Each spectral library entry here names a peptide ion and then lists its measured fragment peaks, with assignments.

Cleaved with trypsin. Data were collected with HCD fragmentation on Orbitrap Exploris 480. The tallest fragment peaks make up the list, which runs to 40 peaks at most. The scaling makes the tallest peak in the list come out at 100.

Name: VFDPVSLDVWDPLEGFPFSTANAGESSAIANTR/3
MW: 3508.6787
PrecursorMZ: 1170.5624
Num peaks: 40
120.081 51 imm(F)
126.055 25
138.054 20
175.118 18 y1
204.086 51
217.134 14
390.210 22 y3
461.246 59 y4
512.265 18
558.293 21 b5
574.331 20 y5
645.359 17 y6
659.306 18
732.398 21 y7
740.391 18 b7-H2O
758.409 33 b7
819.438 46 y8
838.902 22 y17-NH3 2+
845.384 20
847.410 93 y17 2+
873.428 33 b8
912.431 25 y18-NH3 2+
948.466 19 y9
972.508 39 b9
1005.491 100 y10
1015.493 16
1059.498 16 y11-NH3
1076.532 41 y11
1119.046 42 y22 2+
1158.573 25 b10
1159.591 15
1190.576 64 y12
1233.604 17
1261.603 28 y13
1273.613 31 b11
1362.675 29 y14
1449.697 30 y15
1676.793 14 y17-NH3
1693.816 85 y17
1816.877 18 b16
Probability: 99%

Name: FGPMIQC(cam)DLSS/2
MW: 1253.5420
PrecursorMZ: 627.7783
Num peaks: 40
101.071 25 imm(Q)
102.055 28
106.050 52 y1
110.072 32
120.081 100 imm(F)
129.103 94
136.076 26
141.103 31
147.113 21
157.062 23
169.098 34
173.128 16
175.072 33 y2-H2O
175.119 18
187.108 89
193.082 86 y2
201.124 30
217.135 21
276.066 33
288.202 20
302.151 26 b3
348.189 17
357.192 26
387.098 23
389.149 20 internal-C(cam)DL
404.124 23 internal-QC(cam)D
433.189 27 b4
517.210 22 internal-IQC(cam)D
518.286 36
546.276 38 b5
592.772 47
610.280 17
610.800 16
611.307 22
674.342 23 b6
741.382 20
770.312 23
940.421 43
949.391 59 b8
1087.489 45
Probability: 99%